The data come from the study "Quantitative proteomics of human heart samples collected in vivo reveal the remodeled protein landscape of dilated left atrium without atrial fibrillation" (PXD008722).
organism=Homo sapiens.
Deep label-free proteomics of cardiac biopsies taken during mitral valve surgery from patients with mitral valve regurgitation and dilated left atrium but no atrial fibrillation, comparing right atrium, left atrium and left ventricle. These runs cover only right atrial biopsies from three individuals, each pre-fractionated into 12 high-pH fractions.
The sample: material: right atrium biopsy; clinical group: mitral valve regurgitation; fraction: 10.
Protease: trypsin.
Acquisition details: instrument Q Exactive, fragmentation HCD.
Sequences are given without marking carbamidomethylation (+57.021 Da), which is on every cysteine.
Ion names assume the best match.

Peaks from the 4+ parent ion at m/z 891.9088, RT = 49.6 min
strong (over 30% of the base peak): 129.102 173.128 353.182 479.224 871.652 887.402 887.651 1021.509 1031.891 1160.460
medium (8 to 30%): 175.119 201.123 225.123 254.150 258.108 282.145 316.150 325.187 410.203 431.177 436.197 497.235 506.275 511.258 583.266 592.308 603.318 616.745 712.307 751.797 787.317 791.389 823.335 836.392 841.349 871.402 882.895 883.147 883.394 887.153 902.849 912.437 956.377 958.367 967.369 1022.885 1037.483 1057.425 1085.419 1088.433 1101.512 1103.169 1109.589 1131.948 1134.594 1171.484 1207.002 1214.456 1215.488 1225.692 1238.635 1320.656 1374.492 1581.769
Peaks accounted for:
  175.119 y1
  506.275 y4
  836.392 y7
  1021.509 y9
  511.258 y9++
  1134.594 y10
  603.318 y11++
  1320.656 y12
  912.437 y16++
  1037.483 y18++
  1101.512 y19++
  258.108 b2
  967.369 b7-NH3
  616.745 b9-NH3++
  1057.425 b16-NH3++
  1171.484 b18-NH3++
  1207.002 b19-NH3++
  887.153 p-H2O++++
  887.402 p-NH3++++
  316.150 internal DSL
  887.651 p-NH3++++ iso1
Peptide matches: {"QEMM(ox)EYRHQIQSYTCEIDALKGTNDSLMR via the M+1 peak": "45%", "QEM(ox)MEYRHQIQSYTCEIDALKGTNDSLMR via the M+1 peak": "40%"}
Same sequence; the site is what is uncertain.
Measured neutral mass: 3563.606 Da (M+1 peak)